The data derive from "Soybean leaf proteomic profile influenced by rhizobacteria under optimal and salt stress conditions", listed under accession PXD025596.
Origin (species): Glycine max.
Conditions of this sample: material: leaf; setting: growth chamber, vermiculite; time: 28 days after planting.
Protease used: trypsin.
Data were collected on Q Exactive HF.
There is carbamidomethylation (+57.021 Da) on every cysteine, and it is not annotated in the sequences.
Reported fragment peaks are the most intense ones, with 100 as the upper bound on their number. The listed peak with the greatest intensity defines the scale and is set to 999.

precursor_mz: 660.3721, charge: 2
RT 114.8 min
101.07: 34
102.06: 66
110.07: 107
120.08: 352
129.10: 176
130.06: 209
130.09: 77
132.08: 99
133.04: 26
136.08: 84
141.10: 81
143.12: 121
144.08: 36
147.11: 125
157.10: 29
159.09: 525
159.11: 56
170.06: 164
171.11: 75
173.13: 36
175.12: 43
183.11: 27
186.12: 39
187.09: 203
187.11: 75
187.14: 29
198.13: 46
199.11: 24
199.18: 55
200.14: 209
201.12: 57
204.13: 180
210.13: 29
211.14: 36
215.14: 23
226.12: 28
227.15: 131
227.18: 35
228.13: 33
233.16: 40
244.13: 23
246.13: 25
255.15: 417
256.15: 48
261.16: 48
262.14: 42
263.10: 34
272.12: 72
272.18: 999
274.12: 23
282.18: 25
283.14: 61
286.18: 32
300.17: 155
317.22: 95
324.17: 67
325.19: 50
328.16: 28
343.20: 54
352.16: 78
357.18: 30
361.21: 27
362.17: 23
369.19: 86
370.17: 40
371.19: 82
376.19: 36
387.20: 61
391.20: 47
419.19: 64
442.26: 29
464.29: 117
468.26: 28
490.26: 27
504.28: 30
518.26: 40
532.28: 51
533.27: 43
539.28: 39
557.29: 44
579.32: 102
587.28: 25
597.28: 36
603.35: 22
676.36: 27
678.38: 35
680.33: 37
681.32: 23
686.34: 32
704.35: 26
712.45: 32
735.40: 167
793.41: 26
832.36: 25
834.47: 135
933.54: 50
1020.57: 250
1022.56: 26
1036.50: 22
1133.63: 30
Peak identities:
147.11 y1 +K
204.13 y2 +G
317.22 y3 +I
464.29 y4 +F
579.32 y5 +D
678.38 y6 +V
735.40 y7 +G
834.47 y8 +V
933.54 y9 +V
1020.57 y10 +S
300.17 b2 +WI
387.20 b3 +S
129.10 y1-H2O
130.09 y1-NH3
186.12 y2-H2O
187.11 y2-NH3
369.19 b3-H2O
468.26 b4-H2O
272.18 a2
143.12 int IG-CO
157.10 int VG
171.11 int IG
173.13 int IS-CO
183.11 int IS-H2O
201.12 int IS
233.16 int FI-CO
261.16 int FI
263.10 int DF
272.12 int GVD
286.18 int SVV
343.20 int SVVG
362.17 int VDF
371.19 int VGVD
376.19 int DFI
120.08 imm F
159.09 imm W
Best hit: WISVVGVDFIGK (high, 99%)
Mods: none | Molecular formula: C64H98N14O16 | Calculated mass: 1318.7285 Da | Backbone bonds with an ion: 10 of 11 | Observed mass: 1318.730 Da | Order not fixed by the main ion series: W1-I2